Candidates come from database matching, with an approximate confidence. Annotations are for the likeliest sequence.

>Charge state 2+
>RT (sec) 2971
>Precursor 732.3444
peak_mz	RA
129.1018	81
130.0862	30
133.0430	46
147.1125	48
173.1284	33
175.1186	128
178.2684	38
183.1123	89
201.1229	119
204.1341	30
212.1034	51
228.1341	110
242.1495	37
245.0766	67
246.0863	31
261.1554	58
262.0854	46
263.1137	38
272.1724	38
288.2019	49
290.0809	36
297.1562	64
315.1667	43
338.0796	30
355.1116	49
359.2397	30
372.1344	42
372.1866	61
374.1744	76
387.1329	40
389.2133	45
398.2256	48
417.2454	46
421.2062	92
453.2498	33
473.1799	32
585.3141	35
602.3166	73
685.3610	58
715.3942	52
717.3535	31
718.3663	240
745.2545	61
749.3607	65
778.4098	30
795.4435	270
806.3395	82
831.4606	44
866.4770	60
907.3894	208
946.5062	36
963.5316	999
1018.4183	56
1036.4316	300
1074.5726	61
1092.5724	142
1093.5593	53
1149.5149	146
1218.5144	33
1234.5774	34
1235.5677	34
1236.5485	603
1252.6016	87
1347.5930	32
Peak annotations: y(1) +R (175.12); y(2) +L (288.20); y(3) +E (417.25); y(6) +C(+57.02)ND (806.34); y(7) +T (907.39); y(8) +E (1036.43); y(9) +I (1149.51); y(10) +S (1236.55); b(2) +VQ (228.13); b(3) +S (315.17); y(8)-H2O (1018.42); y(11)-NH3 (1347.59); b(3)-H2O (297.16); imm C(cam) (133.04)
Possible identities:
  VQSIETC(+57.02)NDELR, probability 0.99
PTMs: carbamidomethylation on C7
Molecular formula: C58H98N18O24S
Mass error: +1.4 ppm
Backbone bonds with an ion: 8 of 11
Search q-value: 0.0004
Protein match: Uncharacterized protein (g.1400, A0A1B6GA76)
Protein positions: 237-248
Measured neutral mass: 1462.674 Da
Residues whose order the peaks leave open: V1-Q2, C7-D9

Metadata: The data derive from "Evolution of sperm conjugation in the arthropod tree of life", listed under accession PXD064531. Enzyme used for proteolysis: trypsin. The peptides were measured on Orbitrap Fusion Lumos.